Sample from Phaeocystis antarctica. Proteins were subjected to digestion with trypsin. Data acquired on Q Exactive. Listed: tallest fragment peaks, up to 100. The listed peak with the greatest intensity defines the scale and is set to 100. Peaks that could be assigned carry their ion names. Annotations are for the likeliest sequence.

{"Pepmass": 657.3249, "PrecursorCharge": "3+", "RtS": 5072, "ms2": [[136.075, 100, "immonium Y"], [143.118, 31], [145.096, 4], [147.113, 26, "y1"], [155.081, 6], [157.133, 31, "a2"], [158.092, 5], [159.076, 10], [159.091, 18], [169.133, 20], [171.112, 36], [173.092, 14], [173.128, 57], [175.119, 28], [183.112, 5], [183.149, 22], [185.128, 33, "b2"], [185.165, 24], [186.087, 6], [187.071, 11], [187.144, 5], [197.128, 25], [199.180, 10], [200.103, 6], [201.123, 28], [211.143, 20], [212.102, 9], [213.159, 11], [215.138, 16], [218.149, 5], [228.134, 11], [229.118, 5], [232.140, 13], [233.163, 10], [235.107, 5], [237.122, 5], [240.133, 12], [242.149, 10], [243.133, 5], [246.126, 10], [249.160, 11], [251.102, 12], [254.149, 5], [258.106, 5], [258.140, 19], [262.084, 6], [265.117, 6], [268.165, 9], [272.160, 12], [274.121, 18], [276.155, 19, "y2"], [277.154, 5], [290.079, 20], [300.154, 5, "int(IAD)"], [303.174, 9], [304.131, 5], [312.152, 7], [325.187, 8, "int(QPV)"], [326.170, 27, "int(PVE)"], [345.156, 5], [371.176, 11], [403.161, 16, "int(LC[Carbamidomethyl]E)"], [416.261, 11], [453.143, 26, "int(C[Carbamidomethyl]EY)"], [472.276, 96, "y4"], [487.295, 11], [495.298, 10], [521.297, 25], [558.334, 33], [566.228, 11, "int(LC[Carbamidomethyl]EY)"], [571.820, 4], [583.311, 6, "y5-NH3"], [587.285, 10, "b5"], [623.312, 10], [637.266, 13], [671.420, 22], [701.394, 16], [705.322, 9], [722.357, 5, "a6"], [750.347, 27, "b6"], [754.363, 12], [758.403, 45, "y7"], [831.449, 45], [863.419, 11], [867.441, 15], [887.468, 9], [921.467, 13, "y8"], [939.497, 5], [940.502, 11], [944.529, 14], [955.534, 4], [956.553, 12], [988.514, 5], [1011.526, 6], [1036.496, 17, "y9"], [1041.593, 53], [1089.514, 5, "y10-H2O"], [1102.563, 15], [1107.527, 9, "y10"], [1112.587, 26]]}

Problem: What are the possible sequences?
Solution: ALLC[Carbamidomethyl]EYIADYTGQPVEK
P(correct): 99%

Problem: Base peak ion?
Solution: m/z 136.075 is assigned as immonium Y, that is, the immonium ion of tyrosine.

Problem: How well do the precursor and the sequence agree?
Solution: The theoretical value, m/z 657.3240, yields a relative error of +1.3 ppm.